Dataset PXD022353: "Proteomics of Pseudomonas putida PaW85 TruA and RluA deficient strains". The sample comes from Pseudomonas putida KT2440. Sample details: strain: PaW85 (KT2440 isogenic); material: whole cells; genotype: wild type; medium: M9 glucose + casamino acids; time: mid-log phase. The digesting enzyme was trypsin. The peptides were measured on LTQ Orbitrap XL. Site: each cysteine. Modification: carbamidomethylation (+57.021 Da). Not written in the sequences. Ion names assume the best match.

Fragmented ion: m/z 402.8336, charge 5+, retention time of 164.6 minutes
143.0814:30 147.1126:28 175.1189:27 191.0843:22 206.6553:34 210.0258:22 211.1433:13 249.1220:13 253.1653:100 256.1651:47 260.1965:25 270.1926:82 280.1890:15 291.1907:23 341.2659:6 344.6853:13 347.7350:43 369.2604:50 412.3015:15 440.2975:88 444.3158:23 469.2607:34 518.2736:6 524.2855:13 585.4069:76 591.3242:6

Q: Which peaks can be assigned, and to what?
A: 147.11 (y1 +K) | 260.20 (y2 +L) | 444.32 (y4 +AI) | 291.19 (y5 2+ +H) | 347.74 (y6 2+ +L) | 591.32 (y10 2+) | 524.29 (y13 3+ +FEL) | 270.19 (b2 +LR) | 369.26 (b3 +V) | 440.30 (b4 +A) | 518.27 (y9-H2O 2+) | 253.17 (b2-NH3) | 341.27 (a3) | 412.30 (a4)

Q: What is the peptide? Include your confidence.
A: LRVAFELKEDDLHAILK
Certainty: 0.99
Lower-ranked matches: none

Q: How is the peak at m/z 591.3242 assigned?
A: What appears at m/z 591.3242 is y10 2+, namely the last 10 residues (KEDDLHAILK), charge 2+.

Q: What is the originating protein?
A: DUF1456 family protein (PP_1190, Q88NL7), residues 93 to 109.